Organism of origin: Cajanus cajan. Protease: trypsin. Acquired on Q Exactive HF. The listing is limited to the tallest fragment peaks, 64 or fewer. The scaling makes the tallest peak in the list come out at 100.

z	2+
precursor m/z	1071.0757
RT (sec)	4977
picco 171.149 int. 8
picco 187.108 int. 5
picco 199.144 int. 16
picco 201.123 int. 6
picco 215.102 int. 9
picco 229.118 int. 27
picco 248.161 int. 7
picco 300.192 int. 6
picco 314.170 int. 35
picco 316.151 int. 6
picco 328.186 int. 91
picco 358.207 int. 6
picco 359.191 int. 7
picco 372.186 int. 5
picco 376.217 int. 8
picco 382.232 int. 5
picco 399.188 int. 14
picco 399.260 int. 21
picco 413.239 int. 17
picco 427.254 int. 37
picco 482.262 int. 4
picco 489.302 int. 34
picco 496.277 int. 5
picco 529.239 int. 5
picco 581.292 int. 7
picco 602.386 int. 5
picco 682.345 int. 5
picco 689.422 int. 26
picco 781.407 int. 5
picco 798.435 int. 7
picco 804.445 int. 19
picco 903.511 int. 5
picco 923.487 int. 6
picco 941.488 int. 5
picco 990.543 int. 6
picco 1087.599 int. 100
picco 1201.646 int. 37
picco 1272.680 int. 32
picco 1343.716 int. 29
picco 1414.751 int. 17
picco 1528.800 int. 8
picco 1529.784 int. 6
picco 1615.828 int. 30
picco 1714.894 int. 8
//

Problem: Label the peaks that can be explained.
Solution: 171.149 [internal VV-CO], 187.108 [internal VS], 199.144 [internal VV], 201.123 [a(2)], 215.102 [internal DV], 229.118 [b(2)], 248.161 [y(2)], 300.192 [a(3)], 314.170 [internal DVV], 316.151 [internal DSI], 328.186 [b(3)], 358.207 [y(3)-H2O], 359.191 [y(3)-NH3], 372.186 [internal VSNA], 376.217 [y(3)], 399.188 [internal PSVD], 399.260 [a(4)], 413.239 [internal DVVV], 427.254 [b(4)], 489.302 [y(4)], 602.386 [y(5)], 689.422 [y(6)], 781.407 [b(8)-NH3], 798.435 [b(8)], 804.445 [y(7)], 903.511 [y(8)], 923.487 [b(10)-NH3], 990.543 [y(9)], 1087.599 [y(10)], 1201.646 [y(11)], 1272.680 [y(12)], 1343.716 [y(13)], 1414.751 [y(14)], 1528.800 [y(15)], 1615.828 [y(16)], 1714.894 [y(17)]

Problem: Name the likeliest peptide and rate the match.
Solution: IDVVVSNAAANPSVDSILQTK (confidence 99%)

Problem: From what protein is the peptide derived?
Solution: Dehydrogenase/reductase SDR family member 4 (KK1_004587, A0A151STZ3), residues 87 to 107.

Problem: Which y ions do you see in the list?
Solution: y2, y3, y4, y5, y6, y7, y8, y9, y10, y11, y12, y13, y14, y15, y16 and y17.